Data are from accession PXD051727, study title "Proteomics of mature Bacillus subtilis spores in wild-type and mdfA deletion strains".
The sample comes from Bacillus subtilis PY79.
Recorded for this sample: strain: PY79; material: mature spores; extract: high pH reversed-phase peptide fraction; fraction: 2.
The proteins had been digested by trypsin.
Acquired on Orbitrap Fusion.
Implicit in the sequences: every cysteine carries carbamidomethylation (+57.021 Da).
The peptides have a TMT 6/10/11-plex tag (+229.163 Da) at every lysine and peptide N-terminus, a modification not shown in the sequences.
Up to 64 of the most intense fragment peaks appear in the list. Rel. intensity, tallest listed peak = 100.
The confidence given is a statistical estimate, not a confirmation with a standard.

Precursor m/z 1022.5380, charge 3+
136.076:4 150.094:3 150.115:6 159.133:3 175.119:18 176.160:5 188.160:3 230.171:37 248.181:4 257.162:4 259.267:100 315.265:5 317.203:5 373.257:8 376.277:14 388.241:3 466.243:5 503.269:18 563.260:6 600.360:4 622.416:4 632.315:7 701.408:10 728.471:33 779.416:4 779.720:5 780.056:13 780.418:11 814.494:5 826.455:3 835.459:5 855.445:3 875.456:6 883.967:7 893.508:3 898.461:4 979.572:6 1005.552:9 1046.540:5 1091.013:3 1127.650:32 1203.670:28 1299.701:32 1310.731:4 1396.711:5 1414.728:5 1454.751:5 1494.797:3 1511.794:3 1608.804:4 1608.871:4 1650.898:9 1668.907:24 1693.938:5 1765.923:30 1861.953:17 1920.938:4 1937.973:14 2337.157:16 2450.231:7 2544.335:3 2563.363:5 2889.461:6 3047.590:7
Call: SADEVKDYQRN[+0.9840]GDGGGIDLLEVVR picked at isotope +1
Confidence: 0.90
Competing matches: none close
PTMs: deamidation on N11 | Molecular formula: C125[13C]8H216N34[15N]2O46 | Explained intensity: 53% | From protein: NAD-dependent malic enzyme 3 (malS, O34389) | Position in protein: 361-384 | Protein's organism: Bacillus subtilis | Stretches of unproven order: V5-D7, Y8-Q9, G12-D13, G14-D18, L20-E21
Ion assignments: imm(Y) = 136.08; y1 = 175.12; intact tag = 230.17; y2-17 = 257.16; b1 = 317.20; y3 = 373.26; b2 = 388.24; b3 = 503.27; int. DYQR = 563.26; b4 = 632.32; int. DEVK = 701.41; y6 = 728.47; y11 = 1127.65; b7 = 1203.67; y13 = 1299.70; y14-18 = 1396.71; y14 = 1414.73; b9 = 1494.80; b10 = 1650.90; b11 = 1765.92; y17 = 1861.95; b13-17 = 1920.94; b13 = 1937.97; b18 = 2337.16; b19 = 2450.23; y21-18 = 2544.34